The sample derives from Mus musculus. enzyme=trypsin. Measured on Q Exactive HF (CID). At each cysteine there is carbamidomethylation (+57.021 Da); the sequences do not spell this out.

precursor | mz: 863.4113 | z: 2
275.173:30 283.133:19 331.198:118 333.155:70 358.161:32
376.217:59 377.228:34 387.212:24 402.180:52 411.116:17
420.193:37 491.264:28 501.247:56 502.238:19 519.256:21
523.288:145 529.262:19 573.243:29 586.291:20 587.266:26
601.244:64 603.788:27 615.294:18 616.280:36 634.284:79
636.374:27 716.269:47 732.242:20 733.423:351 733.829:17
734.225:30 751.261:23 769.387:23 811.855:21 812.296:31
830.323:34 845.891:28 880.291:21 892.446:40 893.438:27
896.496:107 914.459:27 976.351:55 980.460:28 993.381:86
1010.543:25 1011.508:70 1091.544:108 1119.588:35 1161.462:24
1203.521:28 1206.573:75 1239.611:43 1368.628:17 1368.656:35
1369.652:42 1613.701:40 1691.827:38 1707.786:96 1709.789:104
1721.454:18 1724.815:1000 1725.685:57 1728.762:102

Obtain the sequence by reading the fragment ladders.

The precursor m/z of 863.4113 at charge 2+ translates to a neutral mass of 1724.808 Da.

From the C-terminus, the y series, with water plus one proton (19.018) as its origin:
y2 275.173: +256.155 = possibly K + Q (order not shown)
y3 376.217: +101.044 = T
y4 523.288: +147.071 = F
y5 636.374: +113.086 = L/I
y6 733.423: +97.049 = P
y7 896.496: +163.073 = Y
y8 1010.543: +114.047 = N
y10 1239.611: +229.068 = possibly D + N (order not shown)
y11 1368.656: +129.045 = E
From the last y ion to the whole peptide (MH+): 357.16 = a gap, not read here

Beginning at a proton (1.007), read the b ions from the N-terminus:
b 358.161: +357.154 = a gap, not read here
b 601.244: +243.083 = possibly D + Q, or E + N, or G + W (order not shown)
b 716.269: +115.025 = D
b 830.323: +114.054 = N
b 993.381: +163.058 = Y
b 1203.521: +210.140 = possibly L/I + P (order not shown)

b 601.244 plus y 1239.611 differs from the neutral mass plus two protons by 114.03 = N

So far the sequence reads (357.154 Da)ENDNYPLFT(256.155 Da), with masses in place of the unread parts. Read L as L or I.

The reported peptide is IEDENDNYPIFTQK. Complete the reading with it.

IED weighs 357.154, for the gap of 357.154.
QK weighs 256.154, for the gap of 256.155.
The peptide's calculated mass is 1724.789 Da.

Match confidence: near certain
Fragment annotation: 275.173 (y2); 358.161 (b3); 376.217 (y3); 523.288 (y4); 601.244 (b5); 636.374 (y5); 716.269 (b6); 733.423 (y6); 733.829 (y12-17(2+)); 812.296 (b7-18); 830.323 (b7); 896.496 (y7); 976.351 (b8-17); 993.381 (b8); 1010.543 (y8); 1203.521 (b10); 1239.611 (y10); 1368.656 (y11); 1369.652 (y11 M+1)